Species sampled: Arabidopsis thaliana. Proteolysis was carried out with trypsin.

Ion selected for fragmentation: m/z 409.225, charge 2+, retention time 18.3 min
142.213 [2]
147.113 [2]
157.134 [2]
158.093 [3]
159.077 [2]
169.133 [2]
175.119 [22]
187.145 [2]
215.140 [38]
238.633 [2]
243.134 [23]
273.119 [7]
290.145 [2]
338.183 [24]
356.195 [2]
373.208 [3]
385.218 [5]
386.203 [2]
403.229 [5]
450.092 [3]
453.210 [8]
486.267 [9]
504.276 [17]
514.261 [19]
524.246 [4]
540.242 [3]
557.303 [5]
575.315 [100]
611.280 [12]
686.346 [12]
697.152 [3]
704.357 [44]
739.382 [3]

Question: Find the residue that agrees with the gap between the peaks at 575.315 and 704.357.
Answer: The distance between the peaks is 129.042, which fits the residue mass of glutamate (E), 129.043.

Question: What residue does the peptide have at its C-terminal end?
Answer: Arginine, i.e. R.

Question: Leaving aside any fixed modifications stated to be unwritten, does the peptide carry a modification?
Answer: No reportable modification.

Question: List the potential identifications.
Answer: LEATIDR
Match confidence: very high, 99%

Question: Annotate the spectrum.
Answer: 158.09 = y_1-NH3; 175.12 = y_1; 215.14 = a_2; 243.13 = b_2; 273.12 = y_2-NH3; 290.15 = y_2; 385.22 = y_3-H2O; 386.20 = y_3-NH3; 403.23 = y_3; 486.27 = y_4-H2O; 504.28 = y_4; 557.30 = y_5-H2O; 575.32 = y_5; 686.35 = y_6-H2O; 704.36 = y_6

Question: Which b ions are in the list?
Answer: b2.

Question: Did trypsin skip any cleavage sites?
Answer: No.

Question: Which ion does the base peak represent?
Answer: The annotation at m/z 575.315 is y_5, which stands for the last 5 residues (ATIDR), charge 1+.